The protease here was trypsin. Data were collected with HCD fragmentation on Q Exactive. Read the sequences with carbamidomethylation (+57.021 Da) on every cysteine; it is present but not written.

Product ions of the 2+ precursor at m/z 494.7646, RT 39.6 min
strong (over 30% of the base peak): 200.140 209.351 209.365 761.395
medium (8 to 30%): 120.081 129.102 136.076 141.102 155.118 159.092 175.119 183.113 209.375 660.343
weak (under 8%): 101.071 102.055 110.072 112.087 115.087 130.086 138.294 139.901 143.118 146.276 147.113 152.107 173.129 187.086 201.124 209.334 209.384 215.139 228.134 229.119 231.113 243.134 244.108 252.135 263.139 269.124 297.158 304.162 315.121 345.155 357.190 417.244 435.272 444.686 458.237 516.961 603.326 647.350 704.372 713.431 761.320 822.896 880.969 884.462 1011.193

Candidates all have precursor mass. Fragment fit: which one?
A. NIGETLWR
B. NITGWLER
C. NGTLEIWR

The answer is NITGWLER, option B. Matched b and y ion counts: 4 for A, 7 for B and 2 for C.

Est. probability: 99%
Interpreted peaks:
175.119	y1
304.162	y2
417.244	y3
603.326	y4
660.343	y5
761.395	y6
228.134	b2
200.140	a2
215.139	IT internal
243.134	LE internal
244.108	GW internal
345.155	TGW internal
357.190	GWL internal
458.237	ITGW internal
102.055	immonium E
112.087	immonium R-NH3
159.092	immonium W